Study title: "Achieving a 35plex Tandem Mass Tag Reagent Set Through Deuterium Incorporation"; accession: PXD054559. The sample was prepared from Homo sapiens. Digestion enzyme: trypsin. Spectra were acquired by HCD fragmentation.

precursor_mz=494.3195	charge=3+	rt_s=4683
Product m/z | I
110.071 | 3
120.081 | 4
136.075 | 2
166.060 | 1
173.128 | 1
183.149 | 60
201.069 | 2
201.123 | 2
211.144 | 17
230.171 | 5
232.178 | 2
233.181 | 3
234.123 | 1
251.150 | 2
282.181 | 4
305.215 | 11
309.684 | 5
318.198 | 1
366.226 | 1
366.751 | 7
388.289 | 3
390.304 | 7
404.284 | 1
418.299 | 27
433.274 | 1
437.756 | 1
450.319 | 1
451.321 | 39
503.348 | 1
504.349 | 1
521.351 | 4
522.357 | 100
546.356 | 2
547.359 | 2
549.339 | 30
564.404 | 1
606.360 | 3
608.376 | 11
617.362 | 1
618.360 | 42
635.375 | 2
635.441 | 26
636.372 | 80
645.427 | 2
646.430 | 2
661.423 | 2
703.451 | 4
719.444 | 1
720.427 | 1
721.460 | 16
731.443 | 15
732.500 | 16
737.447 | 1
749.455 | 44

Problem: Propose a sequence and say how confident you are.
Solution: {"[TMTpro]-LMSLPIAK[TMTpro]": "99%"}

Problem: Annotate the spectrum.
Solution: 173.13 int SL-CO, 183.15 int LP-CO, 201.12 int SL, 211.14 int LP, 282.18 int PIA, 305.22 intact tag, 366.75 y4^2+, 390.30 a1, 418.30 b1, 451.32 y1, 504.35 y2-H2O, 522.36 y2, 549.34 b2, 608.38 a3, 618.36 b3-H2O, 635.44 y3, 636.37 b3, 721.46 a4, 731.44 b4-H2O, 732.50 y4, 749.46 b4

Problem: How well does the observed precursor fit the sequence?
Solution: Calculated m/z: 494.3187; error: +1.5 ppm.

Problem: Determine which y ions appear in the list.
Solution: y1, y2, y3 and y4.

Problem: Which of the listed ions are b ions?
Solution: b1, b2, b3 and b4.